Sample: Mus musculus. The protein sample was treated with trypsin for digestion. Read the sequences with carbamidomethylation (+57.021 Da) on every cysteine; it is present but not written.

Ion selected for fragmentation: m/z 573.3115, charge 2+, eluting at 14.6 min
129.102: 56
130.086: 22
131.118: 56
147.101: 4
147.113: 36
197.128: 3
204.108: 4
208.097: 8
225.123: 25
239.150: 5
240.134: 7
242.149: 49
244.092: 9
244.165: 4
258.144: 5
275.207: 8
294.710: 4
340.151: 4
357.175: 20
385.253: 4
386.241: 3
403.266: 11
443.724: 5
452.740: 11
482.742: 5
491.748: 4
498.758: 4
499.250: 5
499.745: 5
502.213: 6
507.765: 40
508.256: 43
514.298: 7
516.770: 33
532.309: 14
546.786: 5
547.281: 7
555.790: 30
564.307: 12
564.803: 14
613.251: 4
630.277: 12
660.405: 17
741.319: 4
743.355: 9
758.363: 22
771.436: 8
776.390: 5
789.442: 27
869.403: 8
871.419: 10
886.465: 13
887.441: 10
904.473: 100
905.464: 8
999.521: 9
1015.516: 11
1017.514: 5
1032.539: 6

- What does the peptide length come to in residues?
  Length: 9 residues.

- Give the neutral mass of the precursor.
  Multiplying (m/z − 1.00728) by 2 gives a neutral mass of 1144.608 Da.

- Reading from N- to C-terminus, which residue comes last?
  Lysine, i.e. K.

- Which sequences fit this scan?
  KEVQEEQKK (0.99)

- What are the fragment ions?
  y1-H2O (129.102), y1 (147.113), y1-NH3 (130.086), parent-NH3++ (564.803), y4 (532.309), parent-H2O++ (564.307), y3 (403.266), b7 (871.419), b6 (743.355), y2 (275.207), b2-H2O (240.134), y4-H2O (514.298), y8 (1017.514), b2 (258.144), b8-NH3++ (491.748), y3-H2O (385.253), y3-NH3 (386.241)

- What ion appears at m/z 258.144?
  That's b2 at m/z 258.144, in other words the first 2 residues (KE), charge 1+.

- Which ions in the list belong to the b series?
  b2, b6 and b7.